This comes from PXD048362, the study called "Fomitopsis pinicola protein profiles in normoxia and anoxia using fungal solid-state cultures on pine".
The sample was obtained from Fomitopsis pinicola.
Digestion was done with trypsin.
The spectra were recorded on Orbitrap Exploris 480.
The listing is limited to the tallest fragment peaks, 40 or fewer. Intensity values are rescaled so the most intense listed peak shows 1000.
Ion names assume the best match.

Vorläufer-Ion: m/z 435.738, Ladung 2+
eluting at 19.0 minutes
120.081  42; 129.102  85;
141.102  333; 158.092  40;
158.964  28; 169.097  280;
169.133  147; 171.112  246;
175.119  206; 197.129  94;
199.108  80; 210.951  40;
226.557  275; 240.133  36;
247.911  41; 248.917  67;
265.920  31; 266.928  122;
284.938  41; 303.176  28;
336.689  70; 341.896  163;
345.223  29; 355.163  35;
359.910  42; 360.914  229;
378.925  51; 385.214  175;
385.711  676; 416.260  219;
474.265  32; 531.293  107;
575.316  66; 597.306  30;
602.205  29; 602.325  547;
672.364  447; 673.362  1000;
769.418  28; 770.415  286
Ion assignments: y1 = 175.12, y3 = 345.22, y4 = 474.27, y5 = 575.32, y6 = 672.36, y6++ = 336.69, y7 = 769.42, y7++ = 385.21, b2 = 199.11, y1-NH3 = 158.09, a2 = 171.11
Assignment: TPPTELGR (very strong)
Mods: none
Molecular formula: C37H63N11O13
Calculated mass: 869.4607 Da
Bonds covered: 6 of 7
Probable second peptide in the scan: VPAADLQR, 2+, precursor 435.25. Ions: b2 = 197.13, y2 = 303.18, y3 = 416.26, y5 = 602.33, y6 = 673.36, y7 = 770.42